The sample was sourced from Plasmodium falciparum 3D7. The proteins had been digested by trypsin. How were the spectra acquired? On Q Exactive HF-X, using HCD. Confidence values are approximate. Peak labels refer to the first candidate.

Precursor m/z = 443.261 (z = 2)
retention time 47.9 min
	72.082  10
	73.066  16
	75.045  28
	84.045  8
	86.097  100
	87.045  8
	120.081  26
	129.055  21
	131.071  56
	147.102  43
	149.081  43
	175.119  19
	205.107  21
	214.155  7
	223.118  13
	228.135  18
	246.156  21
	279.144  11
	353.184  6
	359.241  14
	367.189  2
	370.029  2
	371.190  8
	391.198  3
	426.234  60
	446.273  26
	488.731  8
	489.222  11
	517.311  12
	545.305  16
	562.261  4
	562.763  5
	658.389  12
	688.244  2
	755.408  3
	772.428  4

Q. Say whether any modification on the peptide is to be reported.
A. The answer is no.

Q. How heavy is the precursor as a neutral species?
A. (m/z − 1.00728) × 2 = 884.507 Da.

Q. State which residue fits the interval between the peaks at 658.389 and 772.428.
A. The difference is 114.039, which corresponds to asparagine (N), residue mass 114.043.

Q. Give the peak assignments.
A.
ion	m/z
y1	175.119
y2	246.156
y3	359.241
y5	545.305
y6	658.389
y7	772.428
b2	228.135
y7-NH3	755.408
int GEIA	371.190
imm(E-H2O)	84.045
imm(L/I)	86.097

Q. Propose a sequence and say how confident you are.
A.
1. LNLGEIAR | secure, 99%

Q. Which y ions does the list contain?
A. y1, y2, y3, y5, y6 and y7.

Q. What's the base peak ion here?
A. Identity of m/z 86.097: imm(L/I) - the immonium ion of leucine or isoleucine.

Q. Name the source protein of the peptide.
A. 6-phosphogluconate dehydrogenase, decarboxylating (PF3D7_1454700, Q8IKT2), residues 353 to 360.